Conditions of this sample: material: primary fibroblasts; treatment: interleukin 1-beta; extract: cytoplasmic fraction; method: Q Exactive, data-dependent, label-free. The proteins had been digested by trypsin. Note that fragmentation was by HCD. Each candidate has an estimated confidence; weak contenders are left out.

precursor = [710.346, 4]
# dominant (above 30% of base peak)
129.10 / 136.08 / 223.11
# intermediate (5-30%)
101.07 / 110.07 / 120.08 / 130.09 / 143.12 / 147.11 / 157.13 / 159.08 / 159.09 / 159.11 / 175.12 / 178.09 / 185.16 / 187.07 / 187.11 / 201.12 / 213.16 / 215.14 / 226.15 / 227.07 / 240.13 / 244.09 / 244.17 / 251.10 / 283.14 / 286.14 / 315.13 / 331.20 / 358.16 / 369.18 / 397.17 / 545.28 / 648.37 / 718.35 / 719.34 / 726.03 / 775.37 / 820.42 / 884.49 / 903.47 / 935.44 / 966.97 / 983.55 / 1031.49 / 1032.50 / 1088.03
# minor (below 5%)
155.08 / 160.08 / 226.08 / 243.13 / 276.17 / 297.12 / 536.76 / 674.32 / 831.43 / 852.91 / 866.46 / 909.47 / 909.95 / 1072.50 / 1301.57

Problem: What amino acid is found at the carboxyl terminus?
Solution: K, that is, lysine.

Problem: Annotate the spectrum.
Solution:
223.11,a2
129.10,y1-H2O
136.08,imm. Y
244.17,y2
120.08,imm. F
331.20,y3
101.07,imm. Q
147.11,y1
358.16,internal LED
251.10,b2
244.09,internal QD
820.42,y8
187.07,internal DA
286.14,internal DAV
185.16,internal VL-CO
315.13,internal QDA
648.37,y6
226.15,y2-H2O
130.09,y1-NH3
110.07,imm. H
935.44,y9
201.12,internal IS
213.16,internal VL
215.14,internal LE-CO
159.08,internal DA-CO
1031.49,y18²⁺
966.97,y17²⁺
1088.03,y19²⁺
1072.50,y10
852.91,y15²⁺
243.13,internal LE
276.17,internal FK
909.47,y16²⁺
536.76,y10²⁺
1301.57,y12

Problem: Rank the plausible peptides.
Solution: SYQDAVLEDIFKKNDHDGDGFISPK [almost certain]

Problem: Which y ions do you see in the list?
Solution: y1, y2, y3, y6, y8, y9, y10, y12, y15, y16, y17, y18 and y19.